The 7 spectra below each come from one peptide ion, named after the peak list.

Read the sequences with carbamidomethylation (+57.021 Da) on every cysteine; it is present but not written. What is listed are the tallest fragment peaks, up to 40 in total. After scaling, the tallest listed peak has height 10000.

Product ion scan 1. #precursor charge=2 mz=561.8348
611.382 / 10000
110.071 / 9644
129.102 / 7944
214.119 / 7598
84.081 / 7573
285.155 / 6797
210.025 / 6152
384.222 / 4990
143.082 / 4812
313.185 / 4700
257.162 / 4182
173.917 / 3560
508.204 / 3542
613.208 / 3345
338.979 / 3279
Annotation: y(6) at 611.382; b(2) +AA at 143.082; b(3) +A at 214.119; b(4) +A at 285.155; b(5) +V at 384.222; y(1)-18 at 129.102; a(4) at 257.162; internal AAAV at 313.185; immonium K-17 at 84.081
Proposed peptide: AAAAVQPPKAAK
Match confidence: 0.90
Next best: none
From protein: RGG repeats nuclear RNA binding protein C (RGGC, Q9LVT8) | Taxon: Arabidopsis thaliana

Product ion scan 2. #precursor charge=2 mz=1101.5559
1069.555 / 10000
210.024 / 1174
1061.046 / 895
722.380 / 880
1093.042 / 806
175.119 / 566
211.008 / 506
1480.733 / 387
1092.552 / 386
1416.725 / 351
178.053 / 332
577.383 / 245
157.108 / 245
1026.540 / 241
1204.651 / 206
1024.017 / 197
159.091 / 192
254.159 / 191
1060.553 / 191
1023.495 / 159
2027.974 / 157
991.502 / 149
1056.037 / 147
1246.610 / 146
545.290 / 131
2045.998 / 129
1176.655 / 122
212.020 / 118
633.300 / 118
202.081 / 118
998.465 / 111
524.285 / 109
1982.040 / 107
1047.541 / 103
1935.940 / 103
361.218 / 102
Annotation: y(1) +R at 175.119; y(3) +SV at 361.218; y(4) +Y at 524.285; y(6) +PT at 722.380; y(8) +M(+15.99)E at 998.465; y(17) at 2045.998; y(17)^2+ at 1023.495; b(2) +RP at 254.159; b(5) +PIL at 577.383; b(10) at 1204.651; b(12) +M(+15.99)E at 1480.733; b(17) at 2027.974; y(1)-18 at 157.108; y(17)-64^2+ at 991.502; b(12)-64 at 1416.725; a(10) at 1176.655; p-64^2+ at 1069.555; p-18^2+ at 1092.552; p-17^2+ at 1093.042
Proposed peptide: RPPILPCLQEM(+15.99)EPTYSVR
Match confidence: 0.90
Next best: none

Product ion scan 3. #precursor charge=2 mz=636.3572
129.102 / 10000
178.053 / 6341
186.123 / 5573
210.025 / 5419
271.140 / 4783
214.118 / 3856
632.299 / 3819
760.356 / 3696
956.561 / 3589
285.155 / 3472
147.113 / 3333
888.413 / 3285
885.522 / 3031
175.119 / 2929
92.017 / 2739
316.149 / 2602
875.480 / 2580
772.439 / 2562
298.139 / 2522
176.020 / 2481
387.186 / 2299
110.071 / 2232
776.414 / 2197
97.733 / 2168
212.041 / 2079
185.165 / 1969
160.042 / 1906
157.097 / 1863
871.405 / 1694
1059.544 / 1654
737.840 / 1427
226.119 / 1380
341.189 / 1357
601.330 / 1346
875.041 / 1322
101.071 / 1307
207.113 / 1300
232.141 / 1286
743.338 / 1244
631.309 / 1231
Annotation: y(1) +K at 147.113; y(6) at 772.439; y(7) +L at 885.522; y(8) +A at 956.561; b(3) +DSL at 316.149; b(4) +A at 387.186; y(1)-18 at 129.102; b(3)-18 at 298.139; immonium Q at 101.071
Proposed peptide: DSLALNQQVRK
Match confidence: 0.90
Next best: none

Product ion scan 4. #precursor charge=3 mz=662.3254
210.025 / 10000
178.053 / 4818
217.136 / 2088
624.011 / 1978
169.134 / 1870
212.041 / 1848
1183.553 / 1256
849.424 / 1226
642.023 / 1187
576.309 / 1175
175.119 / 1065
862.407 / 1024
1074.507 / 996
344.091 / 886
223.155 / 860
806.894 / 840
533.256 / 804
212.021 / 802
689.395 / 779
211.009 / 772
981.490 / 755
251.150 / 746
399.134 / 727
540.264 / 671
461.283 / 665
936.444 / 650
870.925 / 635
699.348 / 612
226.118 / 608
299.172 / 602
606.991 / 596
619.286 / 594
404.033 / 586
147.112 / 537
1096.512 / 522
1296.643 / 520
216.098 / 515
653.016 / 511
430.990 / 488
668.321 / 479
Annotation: y(1) +R at 175.119; y(4) +AYM at 540.264; y(5) +Q at 668.321; y(8) +ANK at 981.490; y(9) +D at 1096.512; y(10) +S at 1183.553; y(11) +L at 1296.643; y(12)^2+ +T at 699.348; y(14)^2+ +SQ at 806.894; y(15)^2+ +Q at 870.925; y(16)^2+ +M at 936.444; y(15)-17^2+ at 862.407; a(2) at 217.136
Proposed peptide: IMQSQTLSDANKQAYMR
Match confidence: 0.99
Next best: none

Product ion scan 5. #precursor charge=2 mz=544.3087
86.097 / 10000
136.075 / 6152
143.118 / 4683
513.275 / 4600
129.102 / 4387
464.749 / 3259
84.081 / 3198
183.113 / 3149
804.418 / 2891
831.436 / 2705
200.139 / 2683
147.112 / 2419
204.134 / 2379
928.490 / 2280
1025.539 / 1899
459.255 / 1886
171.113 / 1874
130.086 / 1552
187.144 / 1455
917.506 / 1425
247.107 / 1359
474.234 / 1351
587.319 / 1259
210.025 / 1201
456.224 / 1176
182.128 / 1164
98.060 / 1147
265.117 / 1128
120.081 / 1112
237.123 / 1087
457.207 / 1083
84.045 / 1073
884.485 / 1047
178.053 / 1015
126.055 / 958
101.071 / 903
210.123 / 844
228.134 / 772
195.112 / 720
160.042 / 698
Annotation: y(1) +K at 147.112; y(2) +G at 204.134; y(7) at 804.418; y(8) +L at 917.506; y(8)^2+ at 459.255; b(2) +GL at 171.113; b(8) at 884.485; y(1)-18 at 129.102; y(1)-17 at 130.086; a(2) at 143.118; immonium E-18 at 84.045; immonium K-17 at 84.081; immonium L/I at 86.097
Proposed peptide: GLLSDRLEGK
Match confidence: 0.90
Next best: none
From protein: Protein disulfide-isomerase 2-3 (PDIL2-3, O48773) | Taxon: Arabidopsis thaliana

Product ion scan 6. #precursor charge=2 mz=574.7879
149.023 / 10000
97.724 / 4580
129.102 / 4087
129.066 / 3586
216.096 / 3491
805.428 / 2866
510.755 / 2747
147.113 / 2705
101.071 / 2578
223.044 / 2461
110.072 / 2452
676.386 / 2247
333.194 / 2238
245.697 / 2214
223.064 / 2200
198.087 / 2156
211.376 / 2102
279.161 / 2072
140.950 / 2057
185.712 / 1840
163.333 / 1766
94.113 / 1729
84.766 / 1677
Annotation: y(1) +K at 147.113; y(2) +W at 333.194; y(5) +TNK at 676.386; y(6) +E at 805.428; y(8)^2+ +SQ at 510.755; b(2) +GA at 129.066; b(3) +S at 216.096; y(1)-18 at 129.102; b(3)-18 at 198.087; a(2) at 101.071
Proposed peptide: GASQETNKWK
Match confidence: 0.99
Next best: none

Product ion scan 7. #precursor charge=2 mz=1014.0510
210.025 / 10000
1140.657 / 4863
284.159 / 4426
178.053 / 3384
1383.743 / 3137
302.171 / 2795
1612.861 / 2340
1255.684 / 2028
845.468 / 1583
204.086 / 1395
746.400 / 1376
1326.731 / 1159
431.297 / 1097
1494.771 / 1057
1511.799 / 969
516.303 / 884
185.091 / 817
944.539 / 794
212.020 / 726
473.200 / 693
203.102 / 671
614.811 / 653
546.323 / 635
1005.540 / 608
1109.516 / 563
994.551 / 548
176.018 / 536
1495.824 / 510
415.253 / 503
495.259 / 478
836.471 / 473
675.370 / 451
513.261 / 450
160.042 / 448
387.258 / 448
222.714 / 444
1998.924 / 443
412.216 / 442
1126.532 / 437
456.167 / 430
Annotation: y(4) at 431.297; y(5) +D at 546.323; y(6) +E at 675.370; y(7) +A at 746.400; y(8) +V at 845.468; y(9) +V at 944.539; y(11) +PV at 1140.657; y(12) +D at 1255.684; y(13) +A at 1326.731; y(14) +G at 1383.743; y(15) +Q at 1511.799; y(16) +T at 1612.861; b(2) +TT at 203.102; b(3) +V at 302.171; b(4) +I at 415.253; b(5) +T at 516.303; y(15)-17 at 1494.771; b(2)-18 at 185.091; b(3)-18 at 284.159; a(4) at 387.258; p-17^2+ at 1005.540
Proposed peptide: TTVITQGADPVVVAEDGKVK
Match confidence: 0.99
Next best: none

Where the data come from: The biological source of the sample is Arabidopsis thaliana. Anti-myc or anti-GFP magnetic bead IP from flower extracts, formaldehyde crosslinking in some; trypsin digestion; nanoLC-MS/MS on Q Exactive+ or TripleTOF 5600; spectral count quantification. Digestion was done with trypsin.